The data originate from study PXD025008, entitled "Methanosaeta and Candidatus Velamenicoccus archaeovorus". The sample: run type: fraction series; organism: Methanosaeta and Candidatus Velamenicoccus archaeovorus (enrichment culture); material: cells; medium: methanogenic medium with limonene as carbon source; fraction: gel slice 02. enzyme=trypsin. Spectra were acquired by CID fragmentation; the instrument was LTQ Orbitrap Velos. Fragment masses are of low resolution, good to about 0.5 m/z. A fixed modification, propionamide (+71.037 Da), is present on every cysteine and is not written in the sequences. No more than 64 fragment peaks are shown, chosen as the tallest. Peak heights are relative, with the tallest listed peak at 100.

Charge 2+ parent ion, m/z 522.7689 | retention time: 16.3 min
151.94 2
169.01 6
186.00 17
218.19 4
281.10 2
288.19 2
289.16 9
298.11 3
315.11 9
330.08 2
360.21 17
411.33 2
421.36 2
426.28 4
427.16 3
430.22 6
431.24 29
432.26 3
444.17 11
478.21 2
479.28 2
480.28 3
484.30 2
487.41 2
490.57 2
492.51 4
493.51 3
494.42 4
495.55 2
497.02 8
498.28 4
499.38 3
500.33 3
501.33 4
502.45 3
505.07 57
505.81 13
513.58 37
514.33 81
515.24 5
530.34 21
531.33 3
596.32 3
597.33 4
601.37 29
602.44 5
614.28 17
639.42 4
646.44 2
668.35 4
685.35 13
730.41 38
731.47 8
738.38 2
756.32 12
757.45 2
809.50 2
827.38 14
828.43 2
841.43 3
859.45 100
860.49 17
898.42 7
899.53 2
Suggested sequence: GQEEAVAAAAK
Estimated confidence: 0.99
Alternatives: none in contention
PTMs: none
Elemental formula: C43H73N13O17
Precursor mass error: -1.4 ppm
Cleavages seen: 10 of 10
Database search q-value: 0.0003
Residues the ladder does not order: none
Fragment annotation:
- b2-NH3, 169.01
- b2, 186.00
- y2, 218.19
- y3, 289.16
- b3-NH3, 298.11
- b3, 315.11
- y4, 360.21
- b4-H2O, 426.28
- y9²⁺, 430.22
- y5, 431.24
- y5 13C, 432.26
- b4, 444.17
- y10²⁺, 494.42
- precursor-H2O²⁺, 513.58
- b5, 515.24
- y6, 530.34
- y6 13C, 531.33
- b6-H2O, 596.32
- b6-NH3, 597.33
- y7, 601.37
- y7 13C, 602.44
- b6, 614.28
- b7-NH3, 668.35
- b7, 685.35
- y8, 730.41
- y8 13C, 731.47
- b8-H2O, 738.38
- b8, 756.32
- b8 13C, 757.45
- b9, 827.38
- b9 13C, 828.43
- y9-H2O, 841.43
- y9, 859.45
- y9 13C, 860.49
- b10, 898.42
- b10 13C, 899.53